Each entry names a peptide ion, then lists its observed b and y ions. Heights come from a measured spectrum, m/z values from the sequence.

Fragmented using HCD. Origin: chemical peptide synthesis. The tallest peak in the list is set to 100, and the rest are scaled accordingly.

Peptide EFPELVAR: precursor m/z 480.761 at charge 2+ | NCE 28
175.12 5 y1
246.16 6 y2
277.12 4 b2
342.71 100 y6^2+
345.22 8 y3
416.24 1 y7^2+
458.31 12 y4
587.35 10 y5
684.40 47 y6

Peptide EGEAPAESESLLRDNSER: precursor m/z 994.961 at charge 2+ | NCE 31
175.12 67 y1
316.11 19 b3
505.24 100 y4
545.29 11 y9^2+
620.26 23 y5
653.32 44 y11^2+
684.28 7 b7
801.89 35 y14^2+
837.41 87 y15^2+
901.93 7 y16^2+
930.44 69 y17^2+
1089.56 10 y9
1369.66 6 b13
1484.69 26 b14

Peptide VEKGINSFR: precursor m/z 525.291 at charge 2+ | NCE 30
175.12 16 y1
229.12 19 b2
357.21 2 b3
409.22 9 y3
411.24 88 y7^2+
414.23 3 b4
475.76 19 y8^2+
523.26 24 y4
527.32 2 b5
636.35 10 y5
693.37 100 y6
821.46 58 y7
950.51 13 y8